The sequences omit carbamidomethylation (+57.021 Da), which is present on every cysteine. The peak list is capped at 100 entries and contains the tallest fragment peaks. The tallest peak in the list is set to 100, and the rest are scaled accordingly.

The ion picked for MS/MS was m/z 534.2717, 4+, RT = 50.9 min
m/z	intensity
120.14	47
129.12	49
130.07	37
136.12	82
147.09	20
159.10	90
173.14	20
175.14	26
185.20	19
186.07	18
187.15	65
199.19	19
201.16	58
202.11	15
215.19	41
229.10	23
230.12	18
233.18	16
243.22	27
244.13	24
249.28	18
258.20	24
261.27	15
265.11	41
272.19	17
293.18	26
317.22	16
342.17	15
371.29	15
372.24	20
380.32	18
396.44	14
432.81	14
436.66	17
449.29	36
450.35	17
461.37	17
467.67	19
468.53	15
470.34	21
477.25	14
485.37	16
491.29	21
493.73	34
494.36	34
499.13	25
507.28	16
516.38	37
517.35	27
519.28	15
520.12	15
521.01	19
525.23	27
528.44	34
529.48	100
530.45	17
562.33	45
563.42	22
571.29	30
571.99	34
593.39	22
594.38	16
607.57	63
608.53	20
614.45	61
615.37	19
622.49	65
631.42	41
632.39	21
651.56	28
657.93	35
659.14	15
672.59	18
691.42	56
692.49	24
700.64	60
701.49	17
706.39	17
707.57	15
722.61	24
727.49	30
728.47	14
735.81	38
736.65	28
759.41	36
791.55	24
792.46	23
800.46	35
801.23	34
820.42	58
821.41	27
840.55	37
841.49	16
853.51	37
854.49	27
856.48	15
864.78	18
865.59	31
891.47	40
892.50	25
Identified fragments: y1 175.14; y3 317.22; y5 516.38; y6 631.42; y7 759.41; y9++ 493.73; y10++ 529.48; y11++ 622.49; y12++ 657.93; y13++ 722.61; b3 449.29; b4 562.33; b5 691.42; b6 820.42; b7 891.47; y4-NH3 371.29; a1 129.12; Imm-Y 136.12; Imm-W 159.10; b4 iso1 563.42; y6 iso1 632.39; b5 iso1 692.49; b6 iso1 821.41; b7 iso1 892.50
First choice: RYELEEAWANLKDQAAAR - secure
Formula: C93H144N28O30; Calculated monoisotopic mass: 2133.0603 Da; Precursor mass error: -1.2 ppm; Explained intensity: 34%; Bond coverage: 12 of 17; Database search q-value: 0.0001; Source protein: Spectrin alpha chain (A0A913XIN2); Taxon: Exaiptasia diaphana; Observed mass: 2133.058 Da

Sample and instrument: Taxonomy: Exaiptasia diaphana. Experimental condition: material: host tissue fraction (symbionts removed). The protein sample was treated with trypsin for digestion. The spectra come from Orbitrap Fusion Lumos, and fragmentation was by HCD. The fragment scans are low resolution (about ±0.5 m/z).